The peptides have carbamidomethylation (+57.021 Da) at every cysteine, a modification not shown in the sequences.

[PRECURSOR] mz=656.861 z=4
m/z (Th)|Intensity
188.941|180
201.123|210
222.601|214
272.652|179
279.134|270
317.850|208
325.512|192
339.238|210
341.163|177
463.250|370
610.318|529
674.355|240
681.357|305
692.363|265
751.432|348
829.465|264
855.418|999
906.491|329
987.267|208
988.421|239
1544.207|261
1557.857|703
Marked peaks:
| m/z | ion |
|---|---|
| 201.12 | internal-LS |
| 339.24 | internal-PLK |
| 463.25 | y5 |
| 610.32 | y6 |
| 674.36 | b6-H2O |
| 681.36 | y7 |
| 692.36 | b6 |
| 855.42 | y9 |
| 906.49 | b8 |
| 1557.86 | b14 |
Ranking:
#1 M[+15.9949]KTTLTLTPLKPTDVLSSAFGGTTK | 90%
Chemical formula: C116H198N28O38S
Calculated monoisotopic mass: 2623.4143 Da
Cleavages seen: 7 of 24
From protein: Uncharacterized protein (NVIE_016740, A0A060HS03)
Position in protein: 902-926
Organism: Nitrososphaera viennensis
Precursor neutral mass: 2623.415 Da

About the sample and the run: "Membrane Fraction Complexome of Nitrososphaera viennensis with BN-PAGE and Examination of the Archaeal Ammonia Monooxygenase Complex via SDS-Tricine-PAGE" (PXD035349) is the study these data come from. The sample was prepared from Nitrososphaera viennensis EN76. Conditions of this sample: strain: EN76; material: membrane fraction; medium: freshwater medium with ammonium chloride and pyruvate; setting: continuous bioreactor culture; extract: n-dodecyl-beta-D-maltoside solubilised membrane proteins, gel bands. Protease used: trypsin. MS/MS acquired on Q Exactive HF. Where isotope peaks gave a fragment's charge, it was converted to its singly charged m/z.